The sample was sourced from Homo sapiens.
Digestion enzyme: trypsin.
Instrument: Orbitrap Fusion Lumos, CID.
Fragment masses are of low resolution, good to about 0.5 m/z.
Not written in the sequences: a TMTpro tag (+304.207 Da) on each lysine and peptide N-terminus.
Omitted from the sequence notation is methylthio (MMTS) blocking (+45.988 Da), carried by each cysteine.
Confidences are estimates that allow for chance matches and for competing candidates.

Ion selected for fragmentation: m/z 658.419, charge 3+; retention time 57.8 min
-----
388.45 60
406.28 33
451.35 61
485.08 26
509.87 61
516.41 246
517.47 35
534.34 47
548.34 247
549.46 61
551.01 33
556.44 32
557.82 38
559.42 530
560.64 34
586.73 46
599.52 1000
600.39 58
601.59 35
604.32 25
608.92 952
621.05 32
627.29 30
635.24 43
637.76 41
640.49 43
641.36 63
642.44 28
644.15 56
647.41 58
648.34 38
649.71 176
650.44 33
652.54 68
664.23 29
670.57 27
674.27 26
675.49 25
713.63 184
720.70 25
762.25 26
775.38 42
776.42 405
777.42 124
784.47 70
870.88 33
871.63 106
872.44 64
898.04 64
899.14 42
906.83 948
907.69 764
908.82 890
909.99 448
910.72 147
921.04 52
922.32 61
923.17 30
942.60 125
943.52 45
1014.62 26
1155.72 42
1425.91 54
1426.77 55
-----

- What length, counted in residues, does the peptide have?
  The peptide has 12 residues.

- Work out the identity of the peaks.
    406.28 b1
  451.35 y1
  516.41 b6^2
  534.34 b2
  548.34 y2
  549.46 y2+i
  599.52 y8^2
  713.63 b10^2
  720.70 y10^2
  776.42 b4
  777.42 b4+i
  784.47 y11^2
  942.60 y6
  943.52 y6+i
  1425.91 b10
  1426.77 b10+i

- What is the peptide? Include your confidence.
  1) TQLEVRPVVVPK	99%

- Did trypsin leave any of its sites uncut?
  No site was missed.